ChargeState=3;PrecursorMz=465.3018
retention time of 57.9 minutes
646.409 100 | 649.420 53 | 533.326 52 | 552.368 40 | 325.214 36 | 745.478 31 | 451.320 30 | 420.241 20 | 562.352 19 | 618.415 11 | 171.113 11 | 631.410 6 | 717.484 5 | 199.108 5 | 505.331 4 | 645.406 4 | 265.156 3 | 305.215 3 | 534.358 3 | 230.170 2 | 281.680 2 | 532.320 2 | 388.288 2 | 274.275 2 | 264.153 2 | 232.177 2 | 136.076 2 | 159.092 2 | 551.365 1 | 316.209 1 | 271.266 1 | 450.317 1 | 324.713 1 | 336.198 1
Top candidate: [TMTpro]-DLLVPTK[TMTpro]
P(correct): 95%
Also possible: n/a
Elemental formula: C52[13C]14H114N10[15N]4O17 | Calculated mass: 1392.8837 Da | Precursor error: -0.1 ppm | Backbone bonds with an ion: 6 of 6 | Observed mass: 1392.884 Da
Fragment matches: [(646.409, "b3"), (649.420, "y3"), (533.326, "b2"), (552.368, "y2"), (325.214, "y3²⁺"), (745.478, "b4"), (451.320, "y1"), (420.241, "b1"), (618.415, "a3"), (171.113, "internal PT-CO"), (631.410, "y3-H2O"), (717.484, "a4"), (199.108, "internal PT"), (505.331, "a2"), (305.215, "whole tag"), (534.358, "y2-H2O"), (316.209, "y3-H2O²⁺")]

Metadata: Sample from Mus musculus. The sample was digested using trypsin. Fragmentation type: HCD.